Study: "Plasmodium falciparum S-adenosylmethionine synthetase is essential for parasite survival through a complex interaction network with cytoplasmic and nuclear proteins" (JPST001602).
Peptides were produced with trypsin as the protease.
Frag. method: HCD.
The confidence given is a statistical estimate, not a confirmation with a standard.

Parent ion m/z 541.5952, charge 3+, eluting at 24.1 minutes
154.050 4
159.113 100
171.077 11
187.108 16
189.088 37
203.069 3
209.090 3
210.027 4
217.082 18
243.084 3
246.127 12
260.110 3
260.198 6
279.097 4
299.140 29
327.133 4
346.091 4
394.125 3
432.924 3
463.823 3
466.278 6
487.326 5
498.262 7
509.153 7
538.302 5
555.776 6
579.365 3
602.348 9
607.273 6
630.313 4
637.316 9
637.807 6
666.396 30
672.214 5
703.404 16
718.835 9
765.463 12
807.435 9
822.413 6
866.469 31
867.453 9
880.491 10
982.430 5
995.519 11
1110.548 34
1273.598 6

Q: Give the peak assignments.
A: y3 at 466.278, y4 at 579.365, y5 at 666.396, y6 at 765.463, y7 at 880.491, y8 at 995.519, y8^2 at 498.262, y9 at 1110.548, y9^2 at 555.776, y10 at 1273.598, y11^2 at 718.835, b2 at 187.108, a2 at 159.113, internal YD at 279.097, internal YY-CO at 299.140, internal YY at 327.133, internal DDD at 346.091, internal YDD at 394.125, internal YDDD at 509.153

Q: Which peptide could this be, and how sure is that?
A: SVYYDDDVSLYRK - very strong, 99%

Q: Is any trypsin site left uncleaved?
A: Missed sites: 1, after R12.

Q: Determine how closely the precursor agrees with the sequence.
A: The calculated m/z is 541.5947, so the error is +0.8 ppm.